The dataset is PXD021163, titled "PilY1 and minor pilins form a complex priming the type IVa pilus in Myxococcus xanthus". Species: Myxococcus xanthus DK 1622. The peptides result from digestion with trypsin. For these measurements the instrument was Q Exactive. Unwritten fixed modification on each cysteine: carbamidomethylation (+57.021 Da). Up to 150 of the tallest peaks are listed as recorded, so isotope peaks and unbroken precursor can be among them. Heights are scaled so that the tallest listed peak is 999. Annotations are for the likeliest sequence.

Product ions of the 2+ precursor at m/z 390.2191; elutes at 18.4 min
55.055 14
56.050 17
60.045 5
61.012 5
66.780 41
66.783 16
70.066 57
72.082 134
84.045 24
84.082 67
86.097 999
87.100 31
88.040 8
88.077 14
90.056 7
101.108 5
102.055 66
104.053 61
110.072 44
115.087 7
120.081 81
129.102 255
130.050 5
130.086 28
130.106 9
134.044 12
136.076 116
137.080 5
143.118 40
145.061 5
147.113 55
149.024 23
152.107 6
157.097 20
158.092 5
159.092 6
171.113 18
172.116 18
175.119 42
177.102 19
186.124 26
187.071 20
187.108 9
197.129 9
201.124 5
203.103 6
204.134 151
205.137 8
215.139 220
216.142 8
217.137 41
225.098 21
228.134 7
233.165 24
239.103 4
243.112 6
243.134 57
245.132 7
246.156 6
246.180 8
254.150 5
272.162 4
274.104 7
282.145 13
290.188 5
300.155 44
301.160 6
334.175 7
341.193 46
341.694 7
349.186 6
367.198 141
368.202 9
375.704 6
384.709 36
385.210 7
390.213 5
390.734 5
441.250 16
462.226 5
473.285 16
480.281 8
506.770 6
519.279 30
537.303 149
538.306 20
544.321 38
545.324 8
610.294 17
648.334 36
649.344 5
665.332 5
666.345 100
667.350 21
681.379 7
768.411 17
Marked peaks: 147.113 -> y1, 204.134 -> y2, 367.198 -> y3, 480.281 -> y4, 537.303 -> y5, 666.345 -> y6, 243.134 -> b2, 300.155 -> b3, 129.102 -> y1-H2O, 130.086 -> y1-NH3, 186.124 -> y2-H2O, 187.108 -> y2-NH3, 349.186 -> y3-H2O, 648.334 -> y6-H2O, 282.145 -> b3-H2O, 215.139 -> a2, 272.162 -> a3, 143.118 -> internal GL-CO, 171.113 -> internal GL, 187.071 -> internal EG, 334.175 -> internal GLY, 84.045 -> imm. E-H2O, 84.082 -> imm. K-NH3, 86.097 -> imm. L/I, 101.108 -> imm. K, 102.055 -> imm. E, 136.076 -> imm. Y, 87.100 -> imm. L/I iso1, 130.106 -> y1-H2O iso1, 137.080 -> imm. Y iso1, 205.137 -> y2 iso1, 216.142 -> a2 iso1, 301.160 -> b3 iso1, 368.202 -> y3 iso1, 538.306 -> y5 iso1, 667.350 -> y6 iso1
Proposed sequence: LEGLYGK
ID confidence: 99%
Could also be: none
Elemental formula: C36H58N8O11 | Error: +1.5 ppm | Intensity explained: 71% | Protein match: Peptidyl-dipeptidase A (MXAN_3581, Q1D6F2) | Location: 152-158 | Precursor neutral mass: 778.424 Da
Probably mixed in: GVMLSHANIAR, charge 3, m/z 390.21; its peaks: 157.097 -> b2, 175.119 -> y1, 246.156 -> y2, 473.285 -> y4, 544.321 -> y5, 681.379 -> y6, 768.411 -> y7